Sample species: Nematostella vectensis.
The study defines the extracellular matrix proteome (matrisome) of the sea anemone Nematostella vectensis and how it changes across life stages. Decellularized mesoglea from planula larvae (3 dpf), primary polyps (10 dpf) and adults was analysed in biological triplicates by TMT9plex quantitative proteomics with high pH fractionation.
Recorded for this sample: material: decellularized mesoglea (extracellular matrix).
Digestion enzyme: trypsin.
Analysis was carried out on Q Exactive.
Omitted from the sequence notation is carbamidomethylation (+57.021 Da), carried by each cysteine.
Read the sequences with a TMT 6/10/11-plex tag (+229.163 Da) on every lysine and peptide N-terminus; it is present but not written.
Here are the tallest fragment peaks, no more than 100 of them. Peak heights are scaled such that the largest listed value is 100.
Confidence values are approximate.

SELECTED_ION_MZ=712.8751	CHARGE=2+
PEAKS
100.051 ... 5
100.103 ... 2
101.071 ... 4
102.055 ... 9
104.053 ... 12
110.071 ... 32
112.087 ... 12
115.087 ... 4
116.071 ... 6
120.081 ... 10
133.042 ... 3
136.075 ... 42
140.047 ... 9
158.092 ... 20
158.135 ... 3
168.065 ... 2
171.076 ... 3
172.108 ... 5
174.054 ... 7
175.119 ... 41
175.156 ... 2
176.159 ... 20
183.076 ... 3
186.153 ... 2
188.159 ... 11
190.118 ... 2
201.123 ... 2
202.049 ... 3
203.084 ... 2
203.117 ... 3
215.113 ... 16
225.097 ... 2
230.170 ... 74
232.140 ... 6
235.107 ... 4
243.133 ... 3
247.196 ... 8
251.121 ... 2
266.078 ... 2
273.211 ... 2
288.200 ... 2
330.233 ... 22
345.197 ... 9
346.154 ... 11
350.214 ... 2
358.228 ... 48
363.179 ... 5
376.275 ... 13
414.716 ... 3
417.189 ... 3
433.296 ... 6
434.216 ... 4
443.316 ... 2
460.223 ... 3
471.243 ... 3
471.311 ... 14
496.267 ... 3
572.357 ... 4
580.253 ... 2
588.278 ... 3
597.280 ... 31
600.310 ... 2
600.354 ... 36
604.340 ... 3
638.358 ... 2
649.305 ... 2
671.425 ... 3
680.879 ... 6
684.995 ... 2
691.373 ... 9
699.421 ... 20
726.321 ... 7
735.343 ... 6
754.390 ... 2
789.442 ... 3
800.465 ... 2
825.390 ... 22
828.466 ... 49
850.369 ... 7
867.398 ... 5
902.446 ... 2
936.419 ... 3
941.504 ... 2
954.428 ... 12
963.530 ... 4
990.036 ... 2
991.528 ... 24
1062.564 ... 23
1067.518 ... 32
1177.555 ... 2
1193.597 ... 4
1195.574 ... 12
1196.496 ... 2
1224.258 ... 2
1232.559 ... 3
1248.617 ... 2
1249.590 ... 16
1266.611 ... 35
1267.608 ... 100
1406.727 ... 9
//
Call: QLEVEYAMGR
Certainty: 99%
Modified residues: only the fixed ones | Mass error: +1.7 ppm | Matched intensity: 59% | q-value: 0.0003 | Species: Nematostella vectensis
Assignments:
175.12 y1
232.14 y2
363.18 y3
434.22 y4
597.28 y5
726.32 y6
825.39 y7
954.43 y8
1067.52 y9
358.23 b1
471.31 b2
600.35 b3
699.42 b4
828.47 b5
991.53 b6
1062.56 b7
1193.60 b8
158.09 y1-NH3
215.11 y2-NH3
346.15 y3-NH3
417.19 y4-NH3
580.25 y5-NH3
936.42 y8-H2O
330.23 a1
443.32 a2
572.36 a3
671.43 a4
800.47 a5
963.53 a6
203.08 internal AM
235.11 internal YA
243.13 internal LE
471.24 internal LEVE
101.07 immonium Q
102.06 immonium E
104.05 immonium M
112.09 immonium R-NH3
136.08 immonium Y
230.17 whole tag